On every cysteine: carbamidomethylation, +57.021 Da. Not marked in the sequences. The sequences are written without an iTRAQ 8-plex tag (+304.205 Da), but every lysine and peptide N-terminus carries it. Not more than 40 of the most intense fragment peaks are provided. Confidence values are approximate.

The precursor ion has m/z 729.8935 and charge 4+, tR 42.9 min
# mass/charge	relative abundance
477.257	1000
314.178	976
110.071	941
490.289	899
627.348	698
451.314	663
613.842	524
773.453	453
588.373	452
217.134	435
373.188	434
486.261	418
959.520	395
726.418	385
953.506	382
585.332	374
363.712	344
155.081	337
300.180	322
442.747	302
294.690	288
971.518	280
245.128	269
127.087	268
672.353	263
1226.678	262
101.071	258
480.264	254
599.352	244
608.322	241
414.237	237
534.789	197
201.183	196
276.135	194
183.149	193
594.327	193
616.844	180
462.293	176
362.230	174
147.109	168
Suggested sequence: GQHVTGSPFQFTVGPLGEGGAHK (prob. 0.99)
Mods: only the fixed ones; Formula: C117[13C]14H202N36[15N]2O37; Mass error: -1.9 ppm; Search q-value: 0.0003; Precursor neutral mass: 2915.545 Da
Annotation:
101.071  immonium Q
110.071  immonium H
127.087  int GP-CO
155.081  int GP
217.134  int PF-CO
245.128  int PF
276.135  int FQ
294.690  y2++
314.178  b3++
362.230  b1
363.712  b4++
373.188  int PFQ
414.237  b5++
442.747  b6++
451.314  y1
462.293  a2
477.257  b7-H2O++
480.264  y7++
486.261  b7++
490.289  b2
534.789  b8++
585.332  y9++
588.373  y2
599.352  a3
608.322  b9++
613.842  y10++
627.348  b3
672.353  b10++
726.418  b4
773.453  y5
953.506  b7-H2O
959.520  y7
971.518  b7
1226.678  y10

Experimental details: The sample was sourced from Capra hircus. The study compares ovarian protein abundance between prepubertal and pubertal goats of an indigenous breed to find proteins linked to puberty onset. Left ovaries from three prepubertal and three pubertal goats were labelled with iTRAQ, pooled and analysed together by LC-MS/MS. Experimental condition: strain: Anhui white goat; material: ovary; itraq mix: prepubertal and pubertal ovaries. enzyme=trypsin. The data come from Q Exactive HF.